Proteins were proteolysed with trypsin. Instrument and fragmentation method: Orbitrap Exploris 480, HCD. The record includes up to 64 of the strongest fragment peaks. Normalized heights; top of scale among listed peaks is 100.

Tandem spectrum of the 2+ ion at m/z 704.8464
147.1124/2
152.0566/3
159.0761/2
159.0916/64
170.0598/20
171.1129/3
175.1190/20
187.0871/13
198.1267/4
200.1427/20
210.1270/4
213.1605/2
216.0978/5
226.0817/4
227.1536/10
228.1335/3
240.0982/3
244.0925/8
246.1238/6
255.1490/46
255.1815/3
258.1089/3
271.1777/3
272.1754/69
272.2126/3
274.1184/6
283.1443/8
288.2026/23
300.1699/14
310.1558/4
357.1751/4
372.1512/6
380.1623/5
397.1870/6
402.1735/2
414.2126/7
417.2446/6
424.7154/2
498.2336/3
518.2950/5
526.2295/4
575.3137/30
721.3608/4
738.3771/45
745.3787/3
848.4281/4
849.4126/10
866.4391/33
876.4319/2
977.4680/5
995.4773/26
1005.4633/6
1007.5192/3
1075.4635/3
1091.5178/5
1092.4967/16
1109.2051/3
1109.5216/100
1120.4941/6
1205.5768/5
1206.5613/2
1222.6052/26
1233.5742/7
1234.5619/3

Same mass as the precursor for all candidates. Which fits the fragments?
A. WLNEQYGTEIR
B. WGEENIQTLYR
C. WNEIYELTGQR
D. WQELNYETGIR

Candidate A.

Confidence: 99%
Explained peaks: 1109.5216 y9; 272.1754 a2; 159.0916 imm. W; 738.3771 y6; 866.4391 y7; 575.3137 y5; 1222.6052 y10; 995.4773 y8; 288.2026 y2; 175.1190 y1; 1092.4967 y9-NH3; 300.1699 b2; 849.4126 y7-NH3; 244.0925 internal NE; 414.2126 b3; 397.1870 b3-NH3; 417.2446 y3; 372.1512 internal NEQ; 1205.5768 y10-NH3; 216.0978 internal NE-CO; 977.4680 y8-H2O; 1091.5178 y9-H2O; 518.2950 y4; 357.1751 internal LNE; 848.4281 y7-H2O; 226.0817 internal NE-H2O; 526.2295 b4-NH3; 1234.5619 b10; 240.0982 internal EQ-H2O; 228.1335 internal LN; 258.1089 internal EQ; 271.1777 y2-NH3; 424.7154 y7-H2O^2; 159.0761 internal GT